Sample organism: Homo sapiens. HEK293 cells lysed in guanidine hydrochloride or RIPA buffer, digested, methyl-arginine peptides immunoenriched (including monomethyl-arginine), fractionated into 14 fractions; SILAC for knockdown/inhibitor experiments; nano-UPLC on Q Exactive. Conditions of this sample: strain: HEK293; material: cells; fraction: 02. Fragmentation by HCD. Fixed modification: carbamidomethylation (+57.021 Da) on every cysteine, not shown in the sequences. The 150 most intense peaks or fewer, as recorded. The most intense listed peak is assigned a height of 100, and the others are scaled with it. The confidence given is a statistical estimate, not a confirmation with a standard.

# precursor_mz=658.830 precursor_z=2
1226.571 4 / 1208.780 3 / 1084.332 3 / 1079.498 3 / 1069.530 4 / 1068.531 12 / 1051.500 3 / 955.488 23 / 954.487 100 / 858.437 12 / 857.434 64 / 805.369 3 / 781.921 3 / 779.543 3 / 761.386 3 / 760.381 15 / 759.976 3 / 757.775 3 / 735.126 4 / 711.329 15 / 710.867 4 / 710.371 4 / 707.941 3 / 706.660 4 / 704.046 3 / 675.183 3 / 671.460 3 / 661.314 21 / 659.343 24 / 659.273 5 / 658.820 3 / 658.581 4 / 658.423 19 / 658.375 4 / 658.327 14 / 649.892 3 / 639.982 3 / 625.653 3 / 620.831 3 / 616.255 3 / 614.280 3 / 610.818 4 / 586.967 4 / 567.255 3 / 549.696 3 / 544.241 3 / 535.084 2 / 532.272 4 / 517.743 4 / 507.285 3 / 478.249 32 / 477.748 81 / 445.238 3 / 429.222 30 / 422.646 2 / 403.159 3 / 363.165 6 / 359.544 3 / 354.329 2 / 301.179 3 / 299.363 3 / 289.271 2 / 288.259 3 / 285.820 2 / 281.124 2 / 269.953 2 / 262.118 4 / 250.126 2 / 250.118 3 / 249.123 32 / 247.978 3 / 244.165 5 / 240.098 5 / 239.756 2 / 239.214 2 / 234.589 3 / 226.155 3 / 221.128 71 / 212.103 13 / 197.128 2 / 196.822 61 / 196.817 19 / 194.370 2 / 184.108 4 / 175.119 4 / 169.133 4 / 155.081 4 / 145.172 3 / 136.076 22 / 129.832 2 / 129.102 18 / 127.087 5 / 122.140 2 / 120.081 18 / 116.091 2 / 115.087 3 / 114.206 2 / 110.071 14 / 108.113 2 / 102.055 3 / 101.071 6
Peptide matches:
1. TFNPPVESSNPK [0.99]
Calculated monoisotopic mass: 1315.6408 Da | Protein: Nucleolar complex protein 3 homolog (NOC3L, Q8WTT2) | Taxon: Homo sapiens
Peaks accounted for: y2 (244.17), y4 (445.24), y5 (532.27), y6 (661.31), y7 (760.38), y8 (857.43), y8²⁺ (429.22), y9 (954.49), y9²⁺ (477.75), y10 (1068.53), b2 (249.12), b3 (363.17), y1-H2O (129.10), y2-H2O (226.16), y10-NH3 (1051.50), a2 (221.13), PV-CO internal (169.13), NP-CO internal (184.11), PV internal (197.13), NP internal (212.10), FN internal (262.12), PVESSN internal (614.28), imm(E) (102.06), imm(F) (120.08), b2 isotope (250.13), y9²⁺ isotope (478.25), y7 isotope (761.39), y8 isotope (858.44), y9 isotope (955.49), y10 isotope (1069.53)